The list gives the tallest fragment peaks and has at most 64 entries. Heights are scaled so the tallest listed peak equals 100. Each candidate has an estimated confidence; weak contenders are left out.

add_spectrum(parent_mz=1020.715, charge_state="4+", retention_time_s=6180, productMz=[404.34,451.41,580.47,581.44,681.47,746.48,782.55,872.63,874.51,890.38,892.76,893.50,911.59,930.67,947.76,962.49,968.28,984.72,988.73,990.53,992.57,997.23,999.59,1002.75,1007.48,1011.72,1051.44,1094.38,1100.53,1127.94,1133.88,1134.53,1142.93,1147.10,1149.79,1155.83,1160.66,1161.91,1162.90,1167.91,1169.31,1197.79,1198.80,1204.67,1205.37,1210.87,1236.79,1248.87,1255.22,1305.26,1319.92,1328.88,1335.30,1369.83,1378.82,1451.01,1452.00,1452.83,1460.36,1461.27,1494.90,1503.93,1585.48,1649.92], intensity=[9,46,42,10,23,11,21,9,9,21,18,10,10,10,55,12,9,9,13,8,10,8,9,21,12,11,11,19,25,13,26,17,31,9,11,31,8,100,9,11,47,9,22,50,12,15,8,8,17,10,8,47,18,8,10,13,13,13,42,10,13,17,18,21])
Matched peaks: 451.41 (y1), 580.47 (y2), 681.47 (y3), 782.55 (y4), 911.59 (y5), 872.63 (y12++), 874.51 (b5), 1169.31 (b19++), 1197.79 (b20++), 1255.22 (b21++), 1378.82 (b23++), 1460.36 (b24++), 1503.93 (b25++), 1585.48 (b26++), 1649.92 (b27++), 984.72 (b16-H2O++), 1369.83 (b23-H2O++), 1494.90 (b25-H2O++), 1335.30 (y21++ or b22++), 581.44 (y2 isotope)
Candidate: [TMTpro]-LLDDISN[Deamidated]GYDDTEDGGHTLGDC[Carbamidomethyl]SYSYETTEK[TMTpro]
Estimated confidence: 75%
Other contenders: none of these (25%)

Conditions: Sample source (organism): Rattus norvegicus. Sample details: material: neurointermediate lobe of pituitary; strain: Sprague Dawley; fraction: 10. The sample was digested using trypsin. MS/MS on Orbitrap Fusion Lumos, fragmentation by CID. Fragment tolerance: 0.5 m/z.